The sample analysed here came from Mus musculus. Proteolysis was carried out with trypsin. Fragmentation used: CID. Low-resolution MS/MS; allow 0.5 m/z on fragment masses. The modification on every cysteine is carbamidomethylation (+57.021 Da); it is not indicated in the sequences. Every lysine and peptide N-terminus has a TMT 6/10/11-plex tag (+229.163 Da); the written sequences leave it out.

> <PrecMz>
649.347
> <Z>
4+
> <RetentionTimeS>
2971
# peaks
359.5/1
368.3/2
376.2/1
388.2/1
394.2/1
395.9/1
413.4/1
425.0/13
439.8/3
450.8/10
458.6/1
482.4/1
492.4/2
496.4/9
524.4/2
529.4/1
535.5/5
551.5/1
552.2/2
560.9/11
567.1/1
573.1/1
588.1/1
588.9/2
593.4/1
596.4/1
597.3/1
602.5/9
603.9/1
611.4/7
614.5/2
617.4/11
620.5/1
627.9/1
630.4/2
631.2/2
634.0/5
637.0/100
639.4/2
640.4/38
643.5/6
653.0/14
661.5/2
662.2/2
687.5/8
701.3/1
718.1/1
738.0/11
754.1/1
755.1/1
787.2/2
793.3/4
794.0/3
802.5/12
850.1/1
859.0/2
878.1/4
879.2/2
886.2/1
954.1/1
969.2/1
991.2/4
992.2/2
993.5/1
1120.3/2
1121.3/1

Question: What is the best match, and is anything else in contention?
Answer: {"SASQDCIETTPGAQEGKK": "high"}

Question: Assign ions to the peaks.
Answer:
* 637.0 = y8^2
* 653.0 = b10-18^2
* 802.5 = y11^2
* 738.0 = y10^2
* 560.9 = b8^2
* 602.5 = b9-18^2
* 496.4 = b7^2
* 687.5 = y9^2
* 611.4 = b9^2
* 535.5 = y11^3

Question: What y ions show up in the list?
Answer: y8, y9, y10 and y11.

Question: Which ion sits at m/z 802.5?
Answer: m/z 802.5 is due to y11^2, that is, the last 11 residues (ETTPGAQEGKK), charge 2+.

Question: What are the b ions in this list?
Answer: b7, b8 and b9.